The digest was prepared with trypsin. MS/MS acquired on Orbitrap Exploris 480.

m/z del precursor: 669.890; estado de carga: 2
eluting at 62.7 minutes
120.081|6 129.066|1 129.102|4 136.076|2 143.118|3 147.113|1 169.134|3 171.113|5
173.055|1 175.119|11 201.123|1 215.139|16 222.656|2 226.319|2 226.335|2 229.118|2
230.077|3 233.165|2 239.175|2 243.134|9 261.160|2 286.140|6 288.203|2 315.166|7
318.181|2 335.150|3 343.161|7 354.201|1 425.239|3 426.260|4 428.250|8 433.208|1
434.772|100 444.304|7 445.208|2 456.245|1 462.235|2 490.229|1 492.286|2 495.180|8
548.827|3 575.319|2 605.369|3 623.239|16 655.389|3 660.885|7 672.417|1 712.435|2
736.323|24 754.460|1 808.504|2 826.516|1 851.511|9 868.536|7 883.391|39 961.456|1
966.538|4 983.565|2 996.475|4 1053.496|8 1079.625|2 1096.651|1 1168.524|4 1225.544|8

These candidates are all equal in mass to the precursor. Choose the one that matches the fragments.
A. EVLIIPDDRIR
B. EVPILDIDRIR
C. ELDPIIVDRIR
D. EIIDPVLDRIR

D, sequence EIIDPVLDRIR. A count of matched b and y ions gives 5 for A, 6 for B, 7 for C and 12 for D.

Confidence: 99%
Explained peaks: 434.772: y7++, 215.139: a2, 175.119: y1, 851.511: y7-NH3, 243.134: b2, 868.536: y7, 444.304: y3, 660.885: parent-H2O++, 426.260: y7-NH3++, 966.538: y8-NH3, 655.389: y5-NH3, 425.239: int IDPV, 548.827: y9++, 605.369: y10++, 983.565: y8, 229.118: int ID, 1079.625: y9-NH3, 288.203: y2, 492.286: y8++, 672.417: y5, 754.460: y6-NH3, 1096.651: y9, 201.123: int ID-CO
Further peaks fit a co-eluting peptide: LGDGLFLQC[Carbamidomethyl]C[Carbamidomethyl]R (2+), giving 171.113: b2, 286.140: b3, 335.150: y2, 343.161: b4, 456.245: b5, 495.180: y3, 623.239: y4, 736.323: y5, 883.391: y6, 996.475: y7, 1053.496: y8, 1168.524: y9, 1225.544: y10